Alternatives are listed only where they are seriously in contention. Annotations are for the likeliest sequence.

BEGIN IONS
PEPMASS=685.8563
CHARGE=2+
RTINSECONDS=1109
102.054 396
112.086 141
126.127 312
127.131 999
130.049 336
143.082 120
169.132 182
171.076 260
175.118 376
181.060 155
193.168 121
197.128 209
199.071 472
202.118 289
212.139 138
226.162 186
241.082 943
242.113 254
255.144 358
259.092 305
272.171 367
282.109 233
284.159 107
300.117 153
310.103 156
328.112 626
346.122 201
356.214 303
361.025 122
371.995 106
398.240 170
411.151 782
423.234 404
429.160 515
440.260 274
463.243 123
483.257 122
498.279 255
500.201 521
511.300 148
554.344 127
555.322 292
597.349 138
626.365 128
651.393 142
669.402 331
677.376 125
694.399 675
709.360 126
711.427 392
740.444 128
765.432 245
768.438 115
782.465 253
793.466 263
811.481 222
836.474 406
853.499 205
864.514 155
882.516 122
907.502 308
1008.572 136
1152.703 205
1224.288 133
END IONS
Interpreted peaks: 241.082 b(2)-H2O | 694.399 y(6)-NH3 | 328.112 b(3)-H2O | 500.201 b(5)-H2O | 429.160 b(4)-H2O | 836.474 y(8)-NH3 | 102.054 a(1) | 711.427 y(6) | 175.118 y(1) | 272.171 y(2) | 255.144 y(2)-NH3 | 130.049 b(1) | 907.502 y(9)-NH3 | 259.092 b(2) | 356.214 y(6)(2+) | 440.260 int PVSR | 498.279 y(4)-NH3 | 782.465 y(7) | 765.432 y(7)-NH3 | 197.128 int PV | 853.499 y(8) | 346.122 b(3) | 169.132 int PV-CO | 112.086 Imm-R-NH3 | 597.349 y(5)-NH3 | 143.082 int AA | 284.159 int PVS
Shortlist: {"(ac)-SESTAAAPVSRPR": 0.99}
PTMs: acetylation on the N-terminus; Formula: C56H95N19O21; Calculated monoisotopic mass: 1369.6950 Da; Error: +2.2 ppm; Matched intensity: 52%; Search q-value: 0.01

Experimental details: The sample under study is from Actinosynnema pretiosum. The proteins had been digested by trypsin. Mass spectrometer: Orbitrap Fusion Lumos. Fragmentation method: HCD.